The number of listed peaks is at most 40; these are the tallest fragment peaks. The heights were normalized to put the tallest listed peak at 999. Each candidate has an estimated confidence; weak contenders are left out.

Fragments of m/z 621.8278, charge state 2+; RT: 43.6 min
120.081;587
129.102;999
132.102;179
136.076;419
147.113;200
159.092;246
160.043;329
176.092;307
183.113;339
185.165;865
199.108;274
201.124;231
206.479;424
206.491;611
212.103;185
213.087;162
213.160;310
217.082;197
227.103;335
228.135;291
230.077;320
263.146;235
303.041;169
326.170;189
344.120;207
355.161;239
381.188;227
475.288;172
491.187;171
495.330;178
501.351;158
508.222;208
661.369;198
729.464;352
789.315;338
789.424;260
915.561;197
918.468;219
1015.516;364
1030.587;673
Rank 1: LNPEQWSQLK (0.99)
Elemental formula: C56H87N15O17
Calculated monoisotopic mass: 1241.6404 Da
Matched intensity: 23%
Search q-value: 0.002
Protein: Activated RNA polymerase II transcriptional coactivator p15 (SUB1, P53999)
Position in protein: 105-114
Protein's organism: Homo sapiens
Cleavage: one end was not made by the enzyme
Order not shown by the fragments: L1-N2, S7-L9
Fragment ions:
  129.102 y1-H2O
  1015.516 y8
  228.135 b2
  789.424 y6
  159.092 immonium W
  918.468 y7
  147.113 y1
  661.369 y5
  475.288 y4

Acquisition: The biological material was derived from Homo sapiens. Experimental condition: material: organoid conditioned medium; treatment: forskolin; dose: 10 µM; time: 24 h secretion after 5 days differentiation; extract: 10 kDa filtrate, endogenous peptides. The digest was prepared with trypsin. Spectra from Q Exactive HF, fragmentation method HCD.